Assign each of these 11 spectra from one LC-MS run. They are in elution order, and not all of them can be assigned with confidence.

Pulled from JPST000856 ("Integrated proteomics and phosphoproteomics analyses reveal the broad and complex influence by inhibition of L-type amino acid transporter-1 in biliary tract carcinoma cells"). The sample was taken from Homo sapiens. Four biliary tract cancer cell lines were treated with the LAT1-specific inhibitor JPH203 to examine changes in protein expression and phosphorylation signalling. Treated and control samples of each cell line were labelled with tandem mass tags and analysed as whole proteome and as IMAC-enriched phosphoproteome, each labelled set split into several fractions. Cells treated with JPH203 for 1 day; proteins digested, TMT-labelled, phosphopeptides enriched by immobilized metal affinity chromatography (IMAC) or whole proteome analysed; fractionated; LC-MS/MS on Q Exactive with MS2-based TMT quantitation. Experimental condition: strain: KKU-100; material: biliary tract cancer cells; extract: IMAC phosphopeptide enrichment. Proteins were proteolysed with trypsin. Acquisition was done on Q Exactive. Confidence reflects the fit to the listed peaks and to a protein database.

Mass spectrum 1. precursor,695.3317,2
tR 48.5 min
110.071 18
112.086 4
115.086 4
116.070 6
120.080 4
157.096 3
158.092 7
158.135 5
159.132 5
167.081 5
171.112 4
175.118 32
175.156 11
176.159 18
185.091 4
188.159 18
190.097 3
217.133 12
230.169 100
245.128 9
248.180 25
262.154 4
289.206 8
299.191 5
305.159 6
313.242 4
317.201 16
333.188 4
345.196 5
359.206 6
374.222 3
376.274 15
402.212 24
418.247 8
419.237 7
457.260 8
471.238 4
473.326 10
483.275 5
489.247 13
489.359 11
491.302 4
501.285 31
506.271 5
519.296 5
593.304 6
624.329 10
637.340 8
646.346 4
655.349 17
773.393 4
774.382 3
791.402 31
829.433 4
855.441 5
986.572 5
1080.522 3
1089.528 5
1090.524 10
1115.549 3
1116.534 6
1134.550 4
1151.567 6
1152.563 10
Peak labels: R-NH3 immonium (112.086) | F immonium (120.080) | y1-NH3 (158.092) | y1 (175.118) | intact tag (230.169) | a1 (289.206) | y2-NH3 (305.159) | b1 (317.201) | y3-NH3 (402.212) | b2 (418.247) | y3 (419.237) | y4-NH3 (489.247) | b3-H3PO4 (501.285) | y4 (506.271) | y5 (593.304) | p-H3PO4 2+ (646.346) | y7-H2O (773.393) | y7-NH3 (774.382) | y7 (791.402)
Putative peptide: (+229.16)-STT(+79.97)PTSSPFR
Confidence in the match: 95%
Formula: C54[13C]4H94N14[15N]O22P
Mass error: -3.7 ppm
From protein: Protein PRRC2C (PRRC2C, Q9Y520)

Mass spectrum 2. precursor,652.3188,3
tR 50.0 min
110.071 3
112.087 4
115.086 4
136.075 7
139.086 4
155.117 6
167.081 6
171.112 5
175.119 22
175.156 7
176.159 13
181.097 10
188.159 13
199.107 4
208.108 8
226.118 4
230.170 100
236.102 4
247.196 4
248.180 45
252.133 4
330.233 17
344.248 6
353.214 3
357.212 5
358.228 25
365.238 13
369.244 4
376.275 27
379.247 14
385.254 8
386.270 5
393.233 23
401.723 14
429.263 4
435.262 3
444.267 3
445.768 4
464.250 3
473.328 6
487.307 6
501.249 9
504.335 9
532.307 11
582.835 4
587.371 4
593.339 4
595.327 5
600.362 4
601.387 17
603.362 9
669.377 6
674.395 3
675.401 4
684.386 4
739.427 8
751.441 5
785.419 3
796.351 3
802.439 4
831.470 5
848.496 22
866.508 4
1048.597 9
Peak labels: R-NH3 immonium (112.087) | Y immonium (136.075) | intact tag (230.170) | y1 (376.275) | b1 (386.270) | b5-H3PO4 2+ (401.723) | y2-NH3 (487.307) | y2 (504.335) | b2-NH3 (532.307) | y3 (601.387) | b5-H3PO4 (802.439)
Putative peptide: (+229.16)-RYPSS(+79.97)ISSS(+79.97)PQK(+229.16)
Confidence in the match: 35%
Also possible: (+229.16)-RYPSS(+79.97)IS(+79.97)SSPQK(+229.16) [15%]; (+229.16)-RYPSS(+79.97)ISS(+79.97)SPQK(+229.16) [15%]; (+229.16)-RYPS(+79.97)SISSS(+79.97)PQK(+229.16) [10%]
The site of the modification is ambiguous.

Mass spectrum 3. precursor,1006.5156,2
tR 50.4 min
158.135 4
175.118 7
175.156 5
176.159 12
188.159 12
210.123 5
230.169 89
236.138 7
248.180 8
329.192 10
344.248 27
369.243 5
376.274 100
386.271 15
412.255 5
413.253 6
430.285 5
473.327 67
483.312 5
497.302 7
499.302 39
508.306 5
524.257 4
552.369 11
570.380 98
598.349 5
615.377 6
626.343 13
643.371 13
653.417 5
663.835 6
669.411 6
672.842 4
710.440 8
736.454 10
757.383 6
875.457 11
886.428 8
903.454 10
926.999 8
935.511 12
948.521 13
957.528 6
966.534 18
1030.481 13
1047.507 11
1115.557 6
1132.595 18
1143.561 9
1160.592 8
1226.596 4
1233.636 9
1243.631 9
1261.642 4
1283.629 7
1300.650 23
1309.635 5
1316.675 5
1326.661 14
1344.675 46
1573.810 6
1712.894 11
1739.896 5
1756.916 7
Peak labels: intact tag (230.169) | y1 (376.274) | b1 (386.271) | y2 (473.327) | b2-NH3 (497.302) | b7 2+ (524.257) | y3-H2O (552.369) | y3 (570.380) | a3 (615.377) | b3-NH3 (626.343) | b3 (643.371) | y4-H3PO4 (653.417) | b10-H3PO4 2+ (672.842) | b4-NH3 (757.383) | a5 (875.457) | b5-NH3 (886.428) | b5 (903.454) | p-H3PO4 2+ (957.528) | b7-NH3 (1030.481) | b7 (1047.507) | a8 (1132.595) | b8-NH3 (1143.561) | b8 (1160.592) | a9 (1233.636) | b9-H2O (1243.631) | b9 (1261.642) | b10-H3PO4 (1344.675)
Putative peptide: (+229.16)-RQEMESGITT(+79.97)PPK(+229.16)
Confidence in the match: 99%
Formula: C77[13C]8H145N20[15N]2O29PS
Mass error: -2.4 ppm
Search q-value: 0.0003
From protein: Neurofibromin (NF1, P21359)

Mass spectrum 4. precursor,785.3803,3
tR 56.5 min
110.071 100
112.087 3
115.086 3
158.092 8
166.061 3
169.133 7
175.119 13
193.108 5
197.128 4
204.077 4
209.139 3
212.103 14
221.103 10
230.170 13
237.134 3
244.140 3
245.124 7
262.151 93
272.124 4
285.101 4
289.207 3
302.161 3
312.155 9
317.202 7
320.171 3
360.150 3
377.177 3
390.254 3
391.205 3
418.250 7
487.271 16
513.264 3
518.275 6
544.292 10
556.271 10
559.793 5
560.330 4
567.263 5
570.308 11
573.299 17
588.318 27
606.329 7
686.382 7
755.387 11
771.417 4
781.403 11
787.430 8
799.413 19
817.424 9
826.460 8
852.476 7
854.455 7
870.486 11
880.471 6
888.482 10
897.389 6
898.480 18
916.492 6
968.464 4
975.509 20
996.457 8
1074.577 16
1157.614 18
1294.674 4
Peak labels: H immonium (110.071) | R-NH3 immonium (112.087) | y1-NH3 (158.092) | internal PV-CO (169.133) | y1 (175.119) | internal PV (197.128) | internal VH-CO (209.139) | internal PN (212.103) | intact tag (230.170) | internal VH (237.134) | y2-H2O (244.140) | y2-NH3 (245.124) | y2 (262.151) | internal HM(+15.99) (285.101) | a1 (289.207) | internal PVD (312.155) | b1 (317.202) | y3-NH3 (360.150) | y3 (377.177) | a2 (390.254) | b2 (418.250) | b3-H2O (487.271) | b8-H3PO4 2+ (518.275) | y5-NH3 (556.271) | b8 2+ (567.263) | y5 (573.299) | b4-H3PO4 (588.318) | y6 (686.382) | y7 (787.430) | b6-H3PO4 (799.413) | y8 (888.482) | b6 (897.389) | b7-H3PO4 (898.480) | a7 (968.464) | y9 (975.509) | b7 (996.457) | y10 (1074.577) | y11-CH4SO (1157.614) | y12-CH4SO (1294.674)
Putative peptide: (+229.16)-STST(+79.97)PNVHM(+15.99)VSTTLPVDSR
Confidence in the match: 75%
Also possible: (+229.16)-STS(+79.97)TPNVHM(+15.99)VSTTLPVDSR [25%]
The site of the modification is ambiguous.
From protein: RAF proto-oncogene serine/threonine-protein kinase (RAF1, P04049)

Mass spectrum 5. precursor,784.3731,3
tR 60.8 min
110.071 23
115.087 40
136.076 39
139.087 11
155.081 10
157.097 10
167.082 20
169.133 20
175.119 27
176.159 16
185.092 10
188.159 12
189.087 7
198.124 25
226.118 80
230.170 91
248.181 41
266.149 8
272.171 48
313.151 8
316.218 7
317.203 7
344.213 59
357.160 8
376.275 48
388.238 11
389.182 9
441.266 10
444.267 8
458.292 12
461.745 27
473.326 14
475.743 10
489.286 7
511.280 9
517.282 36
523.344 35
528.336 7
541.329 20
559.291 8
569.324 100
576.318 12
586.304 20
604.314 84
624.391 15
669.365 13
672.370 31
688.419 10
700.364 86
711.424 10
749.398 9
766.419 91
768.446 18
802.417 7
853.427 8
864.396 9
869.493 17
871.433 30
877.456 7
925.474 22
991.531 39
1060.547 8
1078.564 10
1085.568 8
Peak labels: Y immonium (136.076) | y1 (175.119) | intact tag (230.170) | y2 (272.171) | internal SPQ (313.151) | a1 (316.218) | b1 (344.213) | internal PQM (357.160) | internal PQY (389.182) | b2 (441.266) | a3 (541.329) | b3 (569.324) | y7-H3PO4 (669.365) | a4 (672.370) | b4 (700.364) | y8-H3PO4 (766.419) | y8 (864.396) | b6 (925.474) | y10-H3PO4 (991.531) | y11-H3PO4 (1078.564)
Putative peptide: (+229.16)-NPQMPQYSSPQPGSALS(+79.97)PR
Confidence in the match: 95%
Formula: C95[13C]4H157N27[15N]O34PS
Mass error: -0.2 ppm
From protein: AT-rich interactive domain-containing protein 1A (ARID1A, O14497)

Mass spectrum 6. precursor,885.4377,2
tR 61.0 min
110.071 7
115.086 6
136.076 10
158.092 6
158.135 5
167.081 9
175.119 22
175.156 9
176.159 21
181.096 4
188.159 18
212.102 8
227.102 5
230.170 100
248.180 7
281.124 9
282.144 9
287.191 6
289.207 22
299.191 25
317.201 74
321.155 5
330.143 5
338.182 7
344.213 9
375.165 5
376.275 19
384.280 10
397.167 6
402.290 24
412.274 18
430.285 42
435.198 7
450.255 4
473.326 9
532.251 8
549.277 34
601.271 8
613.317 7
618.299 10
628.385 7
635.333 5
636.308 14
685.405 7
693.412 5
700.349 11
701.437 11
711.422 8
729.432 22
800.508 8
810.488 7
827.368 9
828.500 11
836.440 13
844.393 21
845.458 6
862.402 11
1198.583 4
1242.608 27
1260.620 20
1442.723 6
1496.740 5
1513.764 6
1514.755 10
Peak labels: Y immonium (136.076) | y1-NH3 (158.092) | y1 (175.119) | internal PN (212.102) | internal PE (227.102) | intact tag (230.170) | a1 (289.207) | b1 (317.201) | y2-NH3 (321.155) | y2 (338.182) | internal PNY (375.165) | a2 (402.290) | b2-H2O (412.274) | b2 (430.285) | y3-NH3 (435.198) | y4-NH3 (532.251) | y4 (549.277) | y5-H3PO4 (618.299) | b4 (628.385) | a5 (701.437) | b5-H2O (711.422) | b5 (729.432) | a6 (800.508) | b6-H2O (810.488) | b6 (828.500) | p-H3PO4 2+ (836.440) | y7-H3PO4 (844.393) | y11-H3PO4 (1242.608)
Putative peptide: (+229.16)-SLPTTVPES(+79.97)PNYR
Confidence in the match: 98%
Formula: C72[13C]4H122N18[15N]O27P
Mass error: +0.5 ppm
From protein: La-related protein 1 (LARP1, Q6PKG0)

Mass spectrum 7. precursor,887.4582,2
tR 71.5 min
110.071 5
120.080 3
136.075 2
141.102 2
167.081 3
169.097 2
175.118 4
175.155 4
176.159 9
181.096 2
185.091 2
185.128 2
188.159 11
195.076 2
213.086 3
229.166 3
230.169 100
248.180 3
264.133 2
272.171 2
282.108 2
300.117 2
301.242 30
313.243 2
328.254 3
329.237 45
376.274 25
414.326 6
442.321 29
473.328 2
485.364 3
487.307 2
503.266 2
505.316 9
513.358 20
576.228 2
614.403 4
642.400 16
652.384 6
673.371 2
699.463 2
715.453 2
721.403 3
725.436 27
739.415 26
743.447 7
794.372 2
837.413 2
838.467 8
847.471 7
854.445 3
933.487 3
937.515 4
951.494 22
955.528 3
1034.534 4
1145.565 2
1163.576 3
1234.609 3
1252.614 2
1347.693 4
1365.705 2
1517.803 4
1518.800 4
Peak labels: F immonium (120.080) | internal PD-CO (185.091) | internal LA (185.128) | internal PD (213.086) | intact tag (230.169) | internal PDS-H2O (282.108) | internal PDS (300.117) | a1 (301.242) | b1 (329.237) | y1 (376.274) | a2 (414.326) | b2 (442.321) | a3 (485.364) | y2-H2O (487.307) | y2 (505.316) | b3 (513.358) | internal PDSFE (576.228) | a4 (614.403) | b4 (642.400) | y3 (652.384) | y4-H2O (721.403) | b5-H3PO4 (725.436) | y4 (739.415) | y5-NH3 (837.413) | p-H3PO4 2+ (838.467) | y5 (854.445) | y6-H2O (933.487) | b7-H3PO4 (937.515) | y6 (951.494) | y7-H3PO4 (1034.534) | y8-H3PO4 (1163.576) | y9-H3PO4 (1234.609) | y10-H3PO4 (1347.693)
Putative peptide: (+229.16)-VLAET(+79.97)PDSFEK(+229.16)
Confidence in the match: 99%
Formula: C71[13C]8H127N14[15N]2O27P
Mass error: +0.9 ppm
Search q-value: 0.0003
From protein: Nuclear pore complex protein Nup88 (NUP88, Q99567)

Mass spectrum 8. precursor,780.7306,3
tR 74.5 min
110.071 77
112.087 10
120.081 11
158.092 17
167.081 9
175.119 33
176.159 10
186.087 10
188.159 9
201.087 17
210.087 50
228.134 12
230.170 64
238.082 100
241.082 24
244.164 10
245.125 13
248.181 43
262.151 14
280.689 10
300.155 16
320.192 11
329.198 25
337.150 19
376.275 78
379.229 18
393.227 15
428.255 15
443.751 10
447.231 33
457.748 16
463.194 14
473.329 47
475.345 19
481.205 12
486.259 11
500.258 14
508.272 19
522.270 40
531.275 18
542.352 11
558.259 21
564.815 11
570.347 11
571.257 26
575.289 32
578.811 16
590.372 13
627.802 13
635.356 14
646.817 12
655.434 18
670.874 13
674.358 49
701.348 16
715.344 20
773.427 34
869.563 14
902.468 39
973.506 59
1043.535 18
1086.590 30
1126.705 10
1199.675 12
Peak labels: R-NH3 immonium (112.087) | y1-NH3 (158.092) | y1 (175.119) | internal QG (186.087) | internal AE (201.087) | internal VQ (228.134) | intact tag (230.170) | b2 2+ (244.164) | y2-NH3 (245.125) | y2 (262.151) | internal AEV (300.155) | b4-H3PO4 2+ (329.198) | b5-H3PO4 2+ (393.227) | y4 (447.231) | b6-H3PO4 2+ (457.748) | b7-H3PO4 2+ (522.270) | y5-NH3 (558.259) | b7 2+ (571.257) | y5 (575.289) | b8-H3PO4 2+ (578.811) | b8 2+ (627.802) | b9-H3PO4 2+ (635.356) | b10-H3PO4 2+ (670.874) | y6 (674.358) | y7 (773.427) | y8 (902.468) | y9 (973.506) | b7-H3PO4 (1043.535) | y10 (1086.590) | y11 (1199.675)
Putative peptide: (+229.16)-TRTS(+79.97)QEELLAEVVQGQSR
Confidence in the match: 50%
Also possible: (+229.16)-TRT(+79.97)SQEELLAEVVQGQSR [35%]; (+229.16)-T(+79.97)RTSQEELLAEVVQGQSR [10%]
The site of the modification is ambiguous.
From protein: Zinc finger CCCH domain-containing protein 14 (ZC3H14, Q6PJT7)

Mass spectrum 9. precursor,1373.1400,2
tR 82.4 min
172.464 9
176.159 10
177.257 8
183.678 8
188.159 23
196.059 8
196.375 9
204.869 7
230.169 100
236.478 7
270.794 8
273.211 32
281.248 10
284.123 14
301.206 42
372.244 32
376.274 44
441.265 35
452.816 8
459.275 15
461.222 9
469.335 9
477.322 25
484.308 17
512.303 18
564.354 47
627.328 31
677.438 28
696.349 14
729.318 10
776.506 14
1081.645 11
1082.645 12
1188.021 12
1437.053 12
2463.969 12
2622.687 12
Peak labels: intact tag (230.169) | a1 (273.211) | internal PAD (284.123) | b1 (301.206) | b2 (372.244) | y1 (376.274) | b3-H3PO4 (441.265) | y2 (477.322) | b4-H3PO4 (512.303) | y3 (564.354) | b5-H3PO4 (627.328) | y4 (677.438) | y5 (776.506) | y8 (1081.645) | y8 M+1 (1082.645)
Putative peptide: (+229.16)-AAS(+79.97)ADSTTEGT(+79.97)PADGFTVLSTK(+229.16)
Confidence in the match: 40%
Also possible: (+229.16)-AAS(+79.97)ADS(+79.97)TTEGTPADGFTVLSTK(+229.16) [25%]; (+229.16)-AAS(+79.97)ADSTT(+79.97)EGTPADGFTVLSTK(+229.16) [15%]; (+229.16)-AAS(+79.97)ADST(+79.97)TEGTPADGFTVLSTK(+229.16) [15%]
The site of the modification is ambiguous.
From protein: Core histone macro-H2A.1 (MACROH2A1, O75367)

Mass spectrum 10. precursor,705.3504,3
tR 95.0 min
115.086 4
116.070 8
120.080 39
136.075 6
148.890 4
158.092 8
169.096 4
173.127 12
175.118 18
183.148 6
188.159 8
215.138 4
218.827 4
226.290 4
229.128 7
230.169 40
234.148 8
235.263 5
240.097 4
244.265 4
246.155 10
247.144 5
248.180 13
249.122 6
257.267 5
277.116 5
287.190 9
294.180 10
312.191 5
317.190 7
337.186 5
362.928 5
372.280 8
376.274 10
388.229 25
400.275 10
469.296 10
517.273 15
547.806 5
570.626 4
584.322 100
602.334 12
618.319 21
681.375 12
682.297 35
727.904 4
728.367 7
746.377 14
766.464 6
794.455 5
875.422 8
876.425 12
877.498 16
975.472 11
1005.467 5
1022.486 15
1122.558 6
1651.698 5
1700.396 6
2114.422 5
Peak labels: F immonium (120.080) | y1-NH3 (158.092) | y1 (175.118) | internal LT (215.138) | y2-NH3 (229.128) | intact tag (230.169) | y2 (246.155) | internal VF (247.144) | internal FE-CO (249.122) | internal FE (277.116) | b1 (287.190) | internal PLT-H2O (294.180) | internal PLT (312.191) | y3 (317.190) | a2 (372.280) | y4 (388.229) | b2 (400.275) | b3-H3PO4 (469.296) | y5 (517.273) | b4-H3PO4 (584.322) | y6 (618.319) | b5-H3PO4 (681.375) | b4 (682.297) | y7-H2O (728.367) | y7 (746.377) | b6-H3PO4 (794.455) | y8 (875.422) | b7-H2O (975.472) | y9-NH3 (1005.467) | y9 (1022.486)
Putative peptide: (+229.16)-GIS(+79.97)DPLTVFEQTEAAAR
Confidence in the match: 99%
Formula: C86[13C]4H146N22[15N]O33P
Mass error: -0.1 ppm
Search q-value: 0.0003
From protein: Alkyldihydroxyacetonephosphate synthase, peroxisomal (AGPS, O00116)

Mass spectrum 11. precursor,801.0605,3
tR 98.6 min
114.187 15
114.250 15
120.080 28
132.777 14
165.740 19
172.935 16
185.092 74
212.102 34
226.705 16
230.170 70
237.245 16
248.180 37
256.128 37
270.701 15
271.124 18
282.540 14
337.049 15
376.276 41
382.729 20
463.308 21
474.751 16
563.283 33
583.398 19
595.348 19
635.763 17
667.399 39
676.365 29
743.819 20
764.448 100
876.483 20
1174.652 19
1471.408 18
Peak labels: F immonium (120.080) | b2 (185.092) | intact tag (230.170) | b3 (256.128) | y1 (376.276) | y5 2+ (382.729) | y2 (463.308) | y4 (667.399) | y5 (764.448)
Putative peptide: (+42.01)-AAASVT(+79.97)PPGS(+79.97)LELLQPGFSK(+229.16)
Confidence in the match: 60%
Also possible: (+42.01)-AAAS(+79.97)VT(+79.97)PPGSLELLQPGFSK(+229.16) [25%]
The site of the modification is ambiguous.
From protein: TNF receptor-associated factor 2 (TRAF2, Q12933)